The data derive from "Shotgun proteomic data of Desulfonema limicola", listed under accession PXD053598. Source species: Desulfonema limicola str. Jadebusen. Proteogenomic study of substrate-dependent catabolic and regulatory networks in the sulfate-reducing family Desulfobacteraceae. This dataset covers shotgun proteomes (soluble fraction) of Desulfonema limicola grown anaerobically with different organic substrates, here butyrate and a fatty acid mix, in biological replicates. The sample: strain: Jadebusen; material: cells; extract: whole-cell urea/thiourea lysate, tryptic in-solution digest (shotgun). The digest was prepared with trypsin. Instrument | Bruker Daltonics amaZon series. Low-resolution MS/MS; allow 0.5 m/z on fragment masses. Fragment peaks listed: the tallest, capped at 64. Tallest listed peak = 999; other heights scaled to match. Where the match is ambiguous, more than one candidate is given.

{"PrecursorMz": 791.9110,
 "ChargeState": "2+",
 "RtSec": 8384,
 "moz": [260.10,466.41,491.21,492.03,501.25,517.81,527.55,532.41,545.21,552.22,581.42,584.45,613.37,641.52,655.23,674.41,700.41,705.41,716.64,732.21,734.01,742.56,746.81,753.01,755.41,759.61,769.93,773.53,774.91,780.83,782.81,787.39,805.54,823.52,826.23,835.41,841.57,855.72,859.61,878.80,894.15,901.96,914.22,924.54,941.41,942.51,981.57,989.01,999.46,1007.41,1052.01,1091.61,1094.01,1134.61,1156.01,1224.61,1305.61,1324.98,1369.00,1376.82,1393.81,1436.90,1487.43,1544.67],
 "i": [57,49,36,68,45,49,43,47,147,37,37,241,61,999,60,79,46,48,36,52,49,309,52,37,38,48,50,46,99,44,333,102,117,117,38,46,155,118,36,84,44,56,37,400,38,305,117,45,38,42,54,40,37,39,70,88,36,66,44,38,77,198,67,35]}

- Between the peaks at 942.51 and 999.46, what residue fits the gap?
  Gap of 56.95 observed, consistent with residue mass 57.02 for glycine (G).

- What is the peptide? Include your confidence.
  NTSFMFITGPQVIK [near certain, 99%]

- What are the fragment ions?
  641.52	y6
924.54	b8-H2O
782.81	parent-H2O²⁺
742.56	y7
942.51	b8
584.45	y5
1436.90	b13
841.57	b7
855.72	y8
823.52	b7-H2O
981.57	b9-H2O
1224.61	b11
700.41	a6
999.46	b9
581.42	b5
1305.61	b12-H2O

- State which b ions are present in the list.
  b5, b7, b8, b9, b11 and b13.

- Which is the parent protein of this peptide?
  Propionyl-CoA carboxylase beta chain (pccB, A0A975B5Z8), residues 189 to 202.

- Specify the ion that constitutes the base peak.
  The peak at m/z 641.52 comes from y6, that is, the last 6 residues (GPQVIK), charge 1+.